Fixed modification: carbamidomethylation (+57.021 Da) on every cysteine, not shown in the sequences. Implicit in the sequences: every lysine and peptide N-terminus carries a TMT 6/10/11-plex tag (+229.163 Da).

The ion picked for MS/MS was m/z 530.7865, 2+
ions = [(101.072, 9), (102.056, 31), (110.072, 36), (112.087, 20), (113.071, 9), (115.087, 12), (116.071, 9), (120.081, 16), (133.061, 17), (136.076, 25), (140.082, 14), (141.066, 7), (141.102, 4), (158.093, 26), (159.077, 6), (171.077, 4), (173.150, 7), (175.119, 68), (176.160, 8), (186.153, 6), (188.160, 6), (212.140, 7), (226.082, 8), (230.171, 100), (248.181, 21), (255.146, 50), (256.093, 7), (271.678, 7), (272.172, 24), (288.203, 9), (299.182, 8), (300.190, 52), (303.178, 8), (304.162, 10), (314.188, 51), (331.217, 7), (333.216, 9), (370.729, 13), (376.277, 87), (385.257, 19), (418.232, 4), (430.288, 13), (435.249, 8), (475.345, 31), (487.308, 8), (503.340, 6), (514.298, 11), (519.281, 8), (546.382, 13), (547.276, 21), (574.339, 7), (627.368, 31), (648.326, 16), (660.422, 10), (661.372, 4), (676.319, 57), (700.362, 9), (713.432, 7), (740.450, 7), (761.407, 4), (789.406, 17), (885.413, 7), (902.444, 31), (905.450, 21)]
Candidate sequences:
* MGEEIPR	very high, 99%
Modified residues: only the fixed ones
Chemical formula: C42[13C]4H78N11[15N]O14S
Calculated monoisotopic mass: 1059.5586 Da
Precursor mass error: -0.1 ppm
Explained intensity: 42%
Bonds covered: 6 of 6
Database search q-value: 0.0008
Organism: Oreochromis niloticus
Precursor neutral mass: 1059.558 Da
Order not fixed by the main ion series: none
Ion assignments: 102.056: imm E; 112.087: imm R-17; 158.093: y1-17; 175.119: y1; 230.171: tag ion; 255.146: y2-17; 272.172: y2; 333.216: a1; 385.257: y3; 418.232: b2; 514.298: y4; 519.281: a3; 547.276: b3; 648.326: a4; 676.319: b4; 700.362: y6; 761.407: a5; 789.406: b5

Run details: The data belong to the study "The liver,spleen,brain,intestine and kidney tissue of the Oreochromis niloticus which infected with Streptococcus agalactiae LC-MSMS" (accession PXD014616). The analysed material came from Oreochromis niloticus niloticus. Conditions of this sample: fraction: 5. Proteins were proteolysed with trypsin. Recorded with HCD fragmentation (instrument: Q Exactive).